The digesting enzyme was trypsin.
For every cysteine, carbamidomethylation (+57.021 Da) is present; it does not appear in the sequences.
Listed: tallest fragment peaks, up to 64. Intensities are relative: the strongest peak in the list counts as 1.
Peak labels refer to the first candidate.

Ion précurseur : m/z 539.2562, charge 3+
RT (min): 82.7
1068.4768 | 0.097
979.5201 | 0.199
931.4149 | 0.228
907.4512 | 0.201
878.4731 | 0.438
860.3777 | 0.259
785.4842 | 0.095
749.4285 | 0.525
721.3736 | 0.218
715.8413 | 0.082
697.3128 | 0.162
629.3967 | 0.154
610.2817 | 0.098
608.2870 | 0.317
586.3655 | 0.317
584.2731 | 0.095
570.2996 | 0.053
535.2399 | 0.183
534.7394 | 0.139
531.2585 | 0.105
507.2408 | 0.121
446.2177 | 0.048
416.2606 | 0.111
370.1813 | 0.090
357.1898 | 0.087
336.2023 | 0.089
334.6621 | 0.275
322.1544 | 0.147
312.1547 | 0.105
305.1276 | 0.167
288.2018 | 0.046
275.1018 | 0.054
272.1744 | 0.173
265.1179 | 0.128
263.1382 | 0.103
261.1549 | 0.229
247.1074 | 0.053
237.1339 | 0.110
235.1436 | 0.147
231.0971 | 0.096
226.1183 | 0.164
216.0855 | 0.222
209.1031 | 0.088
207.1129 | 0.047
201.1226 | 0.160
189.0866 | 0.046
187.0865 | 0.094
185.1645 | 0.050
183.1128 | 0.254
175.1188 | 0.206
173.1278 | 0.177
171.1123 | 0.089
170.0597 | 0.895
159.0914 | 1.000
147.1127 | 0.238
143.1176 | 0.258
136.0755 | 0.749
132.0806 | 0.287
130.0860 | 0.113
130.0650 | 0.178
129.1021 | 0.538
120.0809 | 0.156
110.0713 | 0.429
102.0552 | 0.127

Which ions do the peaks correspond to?
102.0552 E immonium, 110.0713 H immonium, 129.1021 y1-H2O, 130.0860 y1-NH3, 136.0755 Y immonium, 147.1127 y1, 159.0914 W immonium, 187.0865 y3-NH3(2+), 261.1549 y2, 322.1544 a2, 336.2023 VVH internal, 534.7394 y9(2+), 535.2399 y9(2+) M+1, 584.2731 y10(2+), 610.2817 y5, 697.3128 y6, 860.3777 y7, 931.4149 y8, 1068.4768 y9

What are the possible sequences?
WYVVHAYSGYENK [near certain, 99%]